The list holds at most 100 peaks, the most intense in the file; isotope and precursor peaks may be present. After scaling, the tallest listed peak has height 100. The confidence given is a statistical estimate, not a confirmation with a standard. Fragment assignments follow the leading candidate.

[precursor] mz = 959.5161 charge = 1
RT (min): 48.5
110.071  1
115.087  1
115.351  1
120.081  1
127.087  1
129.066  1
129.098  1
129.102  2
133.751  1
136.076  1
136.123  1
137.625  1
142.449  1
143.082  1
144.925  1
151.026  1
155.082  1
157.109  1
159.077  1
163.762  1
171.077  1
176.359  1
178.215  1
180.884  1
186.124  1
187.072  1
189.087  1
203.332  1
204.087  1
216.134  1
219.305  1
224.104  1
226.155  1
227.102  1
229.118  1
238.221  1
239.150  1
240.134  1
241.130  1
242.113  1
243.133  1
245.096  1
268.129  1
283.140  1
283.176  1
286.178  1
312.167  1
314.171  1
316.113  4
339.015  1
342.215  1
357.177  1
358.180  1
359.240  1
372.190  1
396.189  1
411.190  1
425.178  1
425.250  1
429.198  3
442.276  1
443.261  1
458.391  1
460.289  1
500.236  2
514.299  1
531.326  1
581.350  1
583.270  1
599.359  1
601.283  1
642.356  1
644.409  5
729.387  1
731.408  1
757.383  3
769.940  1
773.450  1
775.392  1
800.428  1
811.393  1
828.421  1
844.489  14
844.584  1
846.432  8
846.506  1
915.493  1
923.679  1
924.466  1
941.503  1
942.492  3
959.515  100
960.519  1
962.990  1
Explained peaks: {"359.24": "y3", "460.29": "y4", "531.33": "y5", "644.41": "y6", "773.45": "y7", "844.49": "y8", "187.07": "b2", "316.11": "b3", "429.20": "b4", "500.24": "b5", "601.28": "b6", "757.38": "b7", "828.42": "b8", "442.28": "y4-18", "443.26": "y4-17", "514.30": "y5-17", "411.19": "b4-18", "583.27": "b6-18", "811.39": "b8-17", "159.08": "a2", "729.39": "a7", "800.43": "a8", "941.50": "p-18", "942.49": "p-17", "959.52": "p", "243.13": "internal EL", "286.18": "internal LAT", "314.17": "internal AEL", "960.52": "p isotope"}
Candidate peptides:
1) DAELATRAI	75%
2) DAELATRAL	20%
These differ only by I and L, which have the same mass.
Observed mass: 958.509 Da

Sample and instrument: Material from Homo sapiens was analysed. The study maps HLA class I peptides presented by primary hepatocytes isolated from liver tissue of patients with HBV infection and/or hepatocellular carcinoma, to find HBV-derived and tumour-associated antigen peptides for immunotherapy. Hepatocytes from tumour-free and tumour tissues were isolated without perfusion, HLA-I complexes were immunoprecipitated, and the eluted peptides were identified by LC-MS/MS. Sample conditions: extract: HLA-I bound peptides (immunoprecipitation). No protease was used to prepare these peptides. Note that the data were acquired on Orbitrap Fusion Lumos with HCD fragmentation.